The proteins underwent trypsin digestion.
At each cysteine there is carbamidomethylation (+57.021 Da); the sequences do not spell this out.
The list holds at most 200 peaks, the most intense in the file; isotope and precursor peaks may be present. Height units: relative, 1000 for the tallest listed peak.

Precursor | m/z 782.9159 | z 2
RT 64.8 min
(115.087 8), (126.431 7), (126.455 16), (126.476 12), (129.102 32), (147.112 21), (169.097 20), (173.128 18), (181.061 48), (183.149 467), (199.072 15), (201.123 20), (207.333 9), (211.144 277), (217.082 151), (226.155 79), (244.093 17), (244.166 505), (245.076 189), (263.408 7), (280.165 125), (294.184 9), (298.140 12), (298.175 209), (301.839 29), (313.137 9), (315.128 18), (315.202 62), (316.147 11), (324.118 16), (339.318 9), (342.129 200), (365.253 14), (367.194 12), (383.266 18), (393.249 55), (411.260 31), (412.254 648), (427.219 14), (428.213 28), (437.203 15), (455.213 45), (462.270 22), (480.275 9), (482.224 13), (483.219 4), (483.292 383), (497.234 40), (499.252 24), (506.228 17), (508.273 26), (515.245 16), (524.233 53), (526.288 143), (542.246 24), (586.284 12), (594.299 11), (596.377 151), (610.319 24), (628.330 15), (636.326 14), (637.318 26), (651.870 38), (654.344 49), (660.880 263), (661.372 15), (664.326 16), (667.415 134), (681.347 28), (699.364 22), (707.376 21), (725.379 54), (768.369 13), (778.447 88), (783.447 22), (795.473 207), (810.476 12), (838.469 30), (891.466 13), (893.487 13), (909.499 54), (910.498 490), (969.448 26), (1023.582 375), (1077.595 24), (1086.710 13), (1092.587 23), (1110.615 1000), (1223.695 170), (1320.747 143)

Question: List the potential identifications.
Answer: DEPLSLDQALAPAPK
Match probability: 99%

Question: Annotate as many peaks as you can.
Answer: 1110.62: y11, 412.25: y4, 244.17: y2, 910.50: y9, 183.15: internal PL-CO, 483.29: y5, 1023.58: y10, 211.14: internal PL, 660.88: y13^2, 298.18: y3-NH3, 795.47: y8, 342.13: b3, 245.08: b2, 1223.70: y12, 217.08: a2, 596.38: y6, 1320.75: y13, 526.29: internal PLSLD, 667.42: y7, 778.45: y8-NH3, 226.16: y2-H2O, 315.20: y3, 524.23: b5-H2O, 654.34: internal PLSLDQ, 455.21: b4, 651.87: y13-H2O^2, 129.10: y1-H2O, 411.26: internal PLSL, 428.21: internal LDQA, 969.45: b9, 637.32: b6-H2O, 542.25: b5, 147.11: y1, 169.10: internal AP, 201.12: internal LS, 173.13: internal LS-CO, 315.13: internal DQA, 244.09: internal DQ, 324.12: b3-H2O, 437.20: b4-H2O, 427.22: a4

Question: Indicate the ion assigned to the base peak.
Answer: The identity of the m/z 1110.615 peak is y11: the last 11 residues (SLDQALAPAPK), charge 1+.

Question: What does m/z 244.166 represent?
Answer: Peak m/z 244.166 -> y2: the last 2 residues (PK), charge 1+.